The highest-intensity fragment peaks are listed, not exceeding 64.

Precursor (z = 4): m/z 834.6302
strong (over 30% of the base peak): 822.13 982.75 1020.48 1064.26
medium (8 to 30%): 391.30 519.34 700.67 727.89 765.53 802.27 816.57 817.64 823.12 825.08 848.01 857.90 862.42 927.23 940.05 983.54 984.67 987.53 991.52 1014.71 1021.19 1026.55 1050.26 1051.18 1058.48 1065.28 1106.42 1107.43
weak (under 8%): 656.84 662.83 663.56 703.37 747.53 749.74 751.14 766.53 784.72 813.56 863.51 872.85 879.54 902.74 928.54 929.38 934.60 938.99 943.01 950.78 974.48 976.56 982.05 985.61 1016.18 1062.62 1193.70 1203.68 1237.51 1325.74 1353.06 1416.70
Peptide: RIEREEEEEEEALPLDMMDEDDLQLMK [0.99]
Modifications: none
Molecular formula: C137H223N35O55S3
Precursor mass error: +0.8 ppm
Bonds covered: 12 of 26
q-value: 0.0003
From protein: Nucleolar complex protein 3 homolog (NOC3L, Q8WTT2)
Location: 75-101
Precursor neutral mass: 3334.492 Da
Annotated peaks: y3 = 391.30, y4 = 519.34, b17^3+ = 700.67, y6 = 747.53, b12^2+ = 765.53, b13^2+ = 822.13, y7 = 862.42, y7 13C = 863.51, b15^2+ = 927.23, y8-17 = 974.48, b24^3+ = 982.75, b16^2+ = 984.67, y8 = 991.52, b25^3+ = 1020.48, b17^2+ = 1050.26, b26^3+ = 1064.26, y9 or b18-18^2+ = 1106.42

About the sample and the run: Derived from Homo sapiens. Sample conditions: material: breast cancer cell line chromatin; extract: chromatin immunoprecipitation (RIME). Proteins were cut into peptides with trypsin. Mass spectrometer LTQ Orbitrap Velos, fragmentation CID. Fragment masses are of low resolution, good to about 0.5 m/z.